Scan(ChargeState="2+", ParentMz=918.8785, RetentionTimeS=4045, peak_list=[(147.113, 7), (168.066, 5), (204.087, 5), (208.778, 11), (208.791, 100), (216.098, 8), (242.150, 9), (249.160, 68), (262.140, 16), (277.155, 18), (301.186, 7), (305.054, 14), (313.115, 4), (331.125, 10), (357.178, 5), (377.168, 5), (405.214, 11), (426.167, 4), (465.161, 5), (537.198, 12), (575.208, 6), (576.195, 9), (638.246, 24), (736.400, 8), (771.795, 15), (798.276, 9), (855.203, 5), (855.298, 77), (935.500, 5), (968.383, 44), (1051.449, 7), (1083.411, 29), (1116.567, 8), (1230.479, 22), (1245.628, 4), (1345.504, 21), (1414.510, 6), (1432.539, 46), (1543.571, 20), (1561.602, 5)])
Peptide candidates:
* YLQSDFDLGC[+57.0215]TC[+57.0215]DDK	0.99
Precursor error: +4.5 ppm | Bonds covered: 13 of 14 | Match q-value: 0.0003 | Source protein: Autotaxin (Enpp2, Q9R1E6) | Residues: 557-571 | Protein's organism: Mus musculus | Peptide ends: one end was not made by the enzyme
Peak assignments: 855.298 (y7+) | 249.160 (a2+) | 1432.539 (y12+) | 968.383 (y8+) | 1083.411 (y9+) | 638.246 (y5+) | 1230.479 (y10+) | 1345.504 (y11+) | 1543.571 (y13-NH3+) | 277.155 (b2+) | 262.140 (y2+) | 771.795 (y13-H2O++) | 537.198 (y4+) | 405.214 (b3+) | 331.125 (internal QSD) | 242.150 (internal LQ) | 798.276 (y6+) | 216.098 (internal QS) | 147.113 (y1+) | 377.168 (y3+) | 465.161 (internal SDFD) | 313.115 (internal QSD-H2O)

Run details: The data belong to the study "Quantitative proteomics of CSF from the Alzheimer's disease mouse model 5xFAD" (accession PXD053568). Source species: Mus musculus. The study tests how amyloid pathology in the 5xFAD Alzheimer's disease mouse model changes the cerebrospinal fluid proteome, using an improved CSF collection method. CSF from 7-month-old 5xFAD mice and wild-type littermates (n = 5 each) was analysed by label-free LC-MS/MS with both data-dependent and data-independent acquisition. The sample: material: cerebrospinal fluid. The digest was prepared with trypsin. The instrument was Q Exactive HF, and the fragmentation method was HCD.